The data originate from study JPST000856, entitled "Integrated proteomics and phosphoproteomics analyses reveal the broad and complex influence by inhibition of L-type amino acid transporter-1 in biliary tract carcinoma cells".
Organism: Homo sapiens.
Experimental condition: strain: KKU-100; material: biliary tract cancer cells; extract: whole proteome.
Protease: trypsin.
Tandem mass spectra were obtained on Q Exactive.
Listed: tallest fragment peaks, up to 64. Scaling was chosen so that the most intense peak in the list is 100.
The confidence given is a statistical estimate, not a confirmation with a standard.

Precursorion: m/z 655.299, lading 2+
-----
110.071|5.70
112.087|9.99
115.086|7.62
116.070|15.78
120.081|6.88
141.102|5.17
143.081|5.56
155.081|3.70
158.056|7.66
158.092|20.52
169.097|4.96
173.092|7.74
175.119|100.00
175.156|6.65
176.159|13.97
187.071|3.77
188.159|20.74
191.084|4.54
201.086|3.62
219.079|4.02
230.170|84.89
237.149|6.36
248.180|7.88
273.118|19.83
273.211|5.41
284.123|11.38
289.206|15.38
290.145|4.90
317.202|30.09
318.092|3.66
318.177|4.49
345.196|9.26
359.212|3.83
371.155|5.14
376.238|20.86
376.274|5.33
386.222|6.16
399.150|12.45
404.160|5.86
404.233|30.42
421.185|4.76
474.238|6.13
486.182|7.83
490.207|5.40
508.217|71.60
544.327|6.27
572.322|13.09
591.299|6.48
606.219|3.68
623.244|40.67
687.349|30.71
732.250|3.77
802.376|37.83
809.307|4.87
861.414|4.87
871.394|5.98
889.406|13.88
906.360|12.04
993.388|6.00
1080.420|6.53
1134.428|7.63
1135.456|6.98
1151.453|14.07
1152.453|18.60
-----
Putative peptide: [+229.1629]-SSPADDSMDR (confidence 99%)
Formula: C48[13C]4H85N14[15N]O22S
Calculated monoisotopic mass: 1308.5819 Da
Protein's organism: Homo sapiens
Measured neutral mass: 1308.583 Da
Specificity: one end was not made by the enzyme
What each peak is:
- Imm-R-NH3, 112.09
- internal-PA-CO, 141.10
- y1-NH3, 158.09
- internal-PA, 169.10
- y1, 175.12
- internal-AD, 187.07
- internal-SM-CO, 191.08
- internal-SM, 219.08
- cleaved tag, 230.17
- y2-NH3, 273.12
- internal-PAD, 284.12
- a1, 289.21
- y2, 290.15
- b1, 317.20
- internal-DDS, 318.09
- internal-SPAD, 371.16
- a2, 376.24
- b2-H2O, 386.22
- internal-PADD, 399.15
- y3-NH3, 404.16
- b2, 404.23
- y3, 421.19
- internal-PADDS, 486.18
- y4-H2O, 490.21
- y4, 508.22
- a4, 544.33
- b4, 572.32
- y5-NH3, 606.22
- y5, 623.24
- b5, 687.35
- b6, 802.38
- y7, 809.31
- a7, 861.41
- b7-H2O, 871.39
- b7, 889.41
- y8, 906.36
- y9, 993.39